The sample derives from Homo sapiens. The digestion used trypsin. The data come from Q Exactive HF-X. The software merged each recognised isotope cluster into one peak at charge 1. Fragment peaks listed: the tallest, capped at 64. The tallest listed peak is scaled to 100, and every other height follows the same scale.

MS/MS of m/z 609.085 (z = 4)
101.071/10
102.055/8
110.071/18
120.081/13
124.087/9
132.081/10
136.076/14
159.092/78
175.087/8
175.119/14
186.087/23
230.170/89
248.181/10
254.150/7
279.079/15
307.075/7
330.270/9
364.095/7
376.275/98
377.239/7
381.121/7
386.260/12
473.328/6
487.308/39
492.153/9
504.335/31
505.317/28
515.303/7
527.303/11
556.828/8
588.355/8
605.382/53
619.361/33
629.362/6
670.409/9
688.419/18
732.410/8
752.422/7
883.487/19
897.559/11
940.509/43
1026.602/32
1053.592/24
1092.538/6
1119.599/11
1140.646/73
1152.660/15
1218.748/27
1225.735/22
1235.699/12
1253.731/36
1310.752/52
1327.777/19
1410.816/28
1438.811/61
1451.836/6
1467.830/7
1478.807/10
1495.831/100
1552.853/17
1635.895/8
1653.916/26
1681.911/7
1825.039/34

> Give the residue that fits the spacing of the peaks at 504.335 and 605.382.
That is a gap of 101.047, so it matches threonine (T) (residue mass 101.048).

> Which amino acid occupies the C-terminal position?
K, that is, lysine.

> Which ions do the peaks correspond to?
m/z 376.275: y1 +K[TMT6plex]
m/z 504.335: y2 +Q
m/z 605.382: y3 +T
m/z 752.422: y4 +M[Oxidation]
m/z 377.239: b1 +[TMT6plex]-F
m/z 897.559: b3 +YK[TMT6plex]
m/z 1026.602: b4 +E
m/z 1140.646: b5 +N
m/z 1253.731: b6 +L
m/z 1310.752: b7 +G
m/z 1438.811: b8 +Q
m/z 1495.831: b9 +G
m/z 1681.911: b10 +W
m/z 487.308: y2-NH3
m/z 588.355: y3-NH3
m/z 688.419: y4-CH4SO
m/z 1478.807: b9-NH3
m/z 1225.735: a6
m/z 1410.816: a8
m/z 1467.830: a9
m/z 1653.916: a10
m/z 186.087: internal GQ
m/z 101.071: imm. Q
m/z 102.055: imm. E
m/z 120.081: imm. F
m/z 136.076: imm. Y
m/z 159.092: imm. W
m/z 230.170: tag ion

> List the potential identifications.
1. [TMT6plex]-FYK[TMT6plex]ENLGQGWM[Oxidation]TQK[TMT6plex] (99%)

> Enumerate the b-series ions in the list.
b1, b3, b4, b5, b6, b7, b8, b9 and b10.